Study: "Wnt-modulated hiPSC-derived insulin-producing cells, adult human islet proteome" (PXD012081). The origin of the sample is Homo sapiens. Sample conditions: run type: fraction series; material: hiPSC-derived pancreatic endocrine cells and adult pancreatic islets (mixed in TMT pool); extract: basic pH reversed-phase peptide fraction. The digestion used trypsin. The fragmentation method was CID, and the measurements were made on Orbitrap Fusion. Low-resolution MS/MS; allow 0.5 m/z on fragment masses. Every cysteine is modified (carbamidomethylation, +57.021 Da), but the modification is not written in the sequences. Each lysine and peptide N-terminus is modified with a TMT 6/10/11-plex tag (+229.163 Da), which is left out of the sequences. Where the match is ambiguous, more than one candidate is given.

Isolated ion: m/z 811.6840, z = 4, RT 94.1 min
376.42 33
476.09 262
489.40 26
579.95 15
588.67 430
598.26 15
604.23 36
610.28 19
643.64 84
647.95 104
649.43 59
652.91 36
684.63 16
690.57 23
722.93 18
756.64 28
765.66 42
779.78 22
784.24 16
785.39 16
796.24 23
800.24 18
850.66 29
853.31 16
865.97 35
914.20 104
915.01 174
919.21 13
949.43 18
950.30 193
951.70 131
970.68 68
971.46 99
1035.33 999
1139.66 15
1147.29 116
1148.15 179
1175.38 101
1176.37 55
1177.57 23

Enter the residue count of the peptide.
The peptide has 24 residues.

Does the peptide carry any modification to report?
No modification to report.

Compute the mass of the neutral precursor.
3242.707 Da. Working: subtract the proton mass 1.00728 from the m/z, then multiply by 4.

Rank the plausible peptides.
ELQQAQTTRPESTQIQPQPGFCIK
Estimated probability: 99%

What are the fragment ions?
1035.33 b16^2, 588.67 y8^2, 476.09 y6^2, 950.30 y6, 1175.38 y8, 643.64 b9^2, 649.43 y3, 1176.37 y8 isotope, 376.42 y1, 850.66 b13^2, 756.64 b11^2, 489.40 y2